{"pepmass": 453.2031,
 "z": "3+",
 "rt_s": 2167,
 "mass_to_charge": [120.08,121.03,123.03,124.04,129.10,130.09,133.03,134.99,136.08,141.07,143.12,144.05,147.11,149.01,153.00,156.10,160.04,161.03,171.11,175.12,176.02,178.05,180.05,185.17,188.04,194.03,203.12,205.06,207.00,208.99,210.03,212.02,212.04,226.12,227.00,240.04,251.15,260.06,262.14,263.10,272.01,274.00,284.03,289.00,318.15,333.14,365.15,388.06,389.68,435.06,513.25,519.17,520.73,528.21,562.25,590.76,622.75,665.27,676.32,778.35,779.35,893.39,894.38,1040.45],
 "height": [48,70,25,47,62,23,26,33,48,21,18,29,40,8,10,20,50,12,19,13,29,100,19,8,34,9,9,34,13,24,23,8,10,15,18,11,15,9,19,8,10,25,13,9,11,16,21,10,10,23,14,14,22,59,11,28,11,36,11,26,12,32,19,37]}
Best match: LGM[Oxidation]FDLHYCDK, probability 99%
Calculated monoisotopic mass: 1356.5842 Da; Matched intensity: 41%; Backbone bonds with an ion: 10 of 10; Organism: Bos taurus
Annotated peaks: y1 147.11 | y2 262.14 | y3 365.15 | y4 528.21 | y5 665.27 | y5^2+ 333.14 | y6 778.35 | y6^2+ 389.68 | y7 893.39 | y8 1040.45 | y8^2+ 520.73 | y10^2+ 622.75 | b2 171.11 | b3 318.15 | y1-18 129.10 | y1-17 130.09 | y10-64^2+ 590.76 | a2 143.12 | internal FDLH 513.25 | internal HYCD 519.17 | imm. F 120.08 | imm. Y 136.08

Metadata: Sample source (organism): Homo sapiens. Sample conditions: material: conditioned medium; extract: GFP-trap immunoprecipitation after DTBP cross-linking. For digestion, trypsin was used. Instrument: Q Exactive HF, HCD.